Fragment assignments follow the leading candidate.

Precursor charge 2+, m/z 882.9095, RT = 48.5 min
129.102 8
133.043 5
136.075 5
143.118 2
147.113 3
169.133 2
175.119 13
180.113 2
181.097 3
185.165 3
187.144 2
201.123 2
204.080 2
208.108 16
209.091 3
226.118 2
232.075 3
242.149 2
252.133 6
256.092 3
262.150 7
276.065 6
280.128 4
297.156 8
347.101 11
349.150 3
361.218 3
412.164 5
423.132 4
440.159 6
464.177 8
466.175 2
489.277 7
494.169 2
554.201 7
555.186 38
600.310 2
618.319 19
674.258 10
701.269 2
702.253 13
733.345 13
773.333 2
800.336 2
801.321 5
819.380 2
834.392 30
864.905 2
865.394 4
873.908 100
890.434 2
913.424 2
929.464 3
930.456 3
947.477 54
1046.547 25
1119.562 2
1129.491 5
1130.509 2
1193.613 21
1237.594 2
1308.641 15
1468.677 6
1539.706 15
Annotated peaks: y1 at 175.119 | y2 at 262.150 | y3 at 361.218 | y4 at 489.277 | y5 at 618.319 | y6 at 733.345 | y7 at 834.392 | y8 at 947.477 | y9 at 1046.547 | y10 at 1193.613 | y11 at 1308.641 | y12 at 1468.677 | y13 at 1539.706 | b2 at 226.118 | b3 at 297.156 | y5-H2O at 600.310 | y8-H2O at 929.464 | y8-NH3 at 930.456 | b2-H2O at 208.108 | b2-NH3 at 209.091 | b3-NH3 at 280.128 | b4-NH3 at 440.159 | b5-H2O at 554.201 | b5-NH3 at 555.186 | b6-H2O at 701.269 | b6-NH3 at 702.253 | b7-H2O at 800.336 | b7-NH3 at 801.321 | b8-H2O at 913.424 | b10-H2O at 1129.491 | precursor-H2O++ at 873.908 | int. AC[Carbamidomethyl]-CO at 204.080 | int. AC[Carbamidomethyl] at 232.075 | int. C[Carbamidomethyl]D at 276.065 | int. AC[Carbamidomethyl]D at 347.101 | int. C[Carbamidomethyl]DF at 423.132 | int. AC[Carbamidomethyl]DF at 494.169 | immonium C(cam) at 133.043
Assignment: QPAC[Carbamidomethyl]DFVLTDEQVSR - 0.90
PTMs: carbamidomethylation on C4 | Formula: C74H117N21O27S | Calculated monoisotopic mass: 1763.8148 Da | Precursor mass error: -5.9 ppm | Share of listed intensity explained: 84%

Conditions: The sample under study is from Moorella thermoacetica ATCC 39073. Proteins were subjected to digestion with trypsin. Setup: Exactive Plus, HCD.